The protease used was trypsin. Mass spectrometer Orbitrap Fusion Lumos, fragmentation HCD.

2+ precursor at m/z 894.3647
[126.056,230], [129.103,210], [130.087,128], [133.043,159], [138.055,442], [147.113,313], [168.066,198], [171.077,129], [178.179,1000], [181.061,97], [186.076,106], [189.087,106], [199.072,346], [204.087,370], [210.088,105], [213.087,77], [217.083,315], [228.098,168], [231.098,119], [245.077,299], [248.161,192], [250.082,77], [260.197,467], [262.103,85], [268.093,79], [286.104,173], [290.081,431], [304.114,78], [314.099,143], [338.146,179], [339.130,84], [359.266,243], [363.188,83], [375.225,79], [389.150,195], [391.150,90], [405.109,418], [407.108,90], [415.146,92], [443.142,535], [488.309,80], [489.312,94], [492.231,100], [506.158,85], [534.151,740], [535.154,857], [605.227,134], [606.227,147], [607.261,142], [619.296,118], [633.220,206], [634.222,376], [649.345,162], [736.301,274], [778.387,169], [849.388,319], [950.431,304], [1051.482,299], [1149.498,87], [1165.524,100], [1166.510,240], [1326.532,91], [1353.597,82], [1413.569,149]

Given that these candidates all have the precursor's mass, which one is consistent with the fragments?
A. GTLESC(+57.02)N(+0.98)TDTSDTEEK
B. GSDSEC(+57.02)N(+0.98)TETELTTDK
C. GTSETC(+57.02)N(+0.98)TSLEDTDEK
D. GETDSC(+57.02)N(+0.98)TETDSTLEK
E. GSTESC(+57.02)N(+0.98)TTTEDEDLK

The peptide is GSTESC(+57.02)N(+0.98)TTTEDEDLK (E). Count of matched b and y ions: 1 for A, 2 for B, 6 for C, 1 for D and 10 for E.

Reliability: 0.99
Explained peaks: 147.113 is y1, 260.197 is y2, 375.225 is y3, 619.296 is y5, 849.388 is y7, 950.431 is y8, 1051.482 is y9, 1166.510 is y10, 1326.532 is y11, 1413.569 is y12, 129.103 is y1-H2O, 130.087 is y1-NH3, 228.098 is b3-H2O, 133.043 is imm C(cam)